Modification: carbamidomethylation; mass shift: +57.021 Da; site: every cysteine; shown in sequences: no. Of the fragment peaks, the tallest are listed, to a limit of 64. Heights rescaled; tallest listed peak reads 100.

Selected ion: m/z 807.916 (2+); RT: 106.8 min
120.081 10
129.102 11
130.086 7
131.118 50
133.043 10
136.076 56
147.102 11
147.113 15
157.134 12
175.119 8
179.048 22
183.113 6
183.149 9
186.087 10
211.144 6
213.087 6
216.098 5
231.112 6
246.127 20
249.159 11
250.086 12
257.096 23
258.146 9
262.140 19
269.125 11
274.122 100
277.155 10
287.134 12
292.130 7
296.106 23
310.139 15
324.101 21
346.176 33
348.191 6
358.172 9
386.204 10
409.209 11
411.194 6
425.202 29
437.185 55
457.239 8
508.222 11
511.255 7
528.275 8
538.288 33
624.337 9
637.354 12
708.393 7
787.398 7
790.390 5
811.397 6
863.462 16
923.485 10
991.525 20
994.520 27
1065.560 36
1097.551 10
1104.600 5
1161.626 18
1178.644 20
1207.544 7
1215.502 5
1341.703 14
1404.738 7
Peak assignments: 274.122 -> b2 | 136.076 -> imm(Y) | 437.185 -> b3 | 1065.560 -> y10 | 538.288 -> y4 | 425.202 -> y3 | 994.520 -> y9 | 296.106 -> int. CY-CO | 324.101 -> int. CY | 246.127 -> a2 | 1178.644 -> y11 | 262.140 -> y2 | 1161.626 -> y11-NH3 | 147.113 -> y1 | 1341.703 -> y12 | 637.354 -> y5 | 287.134 -> int. ANT | 249.159 -> int. YL-CO | 508.222 -> int. CYLA | 129.102 -> y1-H2O | 269.125 -> int. ANT-H2O | 133.043 -> imm(C(cam)) | 923.485 -> y8 | 186.087 -> int. AN | 386.204 -> int. NTAV | 277.155 -> int. YL | 358.172 -> int. AANT | 130.086 -> y1-NH3 | 708.393 -> y6 | 348.191 -> int. YLA | 216.098 -> int. NT
Top hit: ICYLAANTAVIYDK
Match confidence: 99%
Could also be: none
PTMs: only the fixed ones
Monoisotopic mass: 1613.8123 Da
Matched intensity: 62%
Bonds covered: 11 of 13
Neutral mass: 1613.817 Da
Order not shown by the fragments: I1-C2, N7-T8

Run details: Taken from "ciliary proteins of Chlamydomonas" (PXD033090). The biological material was derived from Chlamydomonas reinhardtii. Sample conditions: strain: 21gr (CC-1690, mt+); genotype: wild type; material: cilia. Protein digestion was performed with trypsin. Fragmentation by HCD; spectra measured on Q Exactive HF.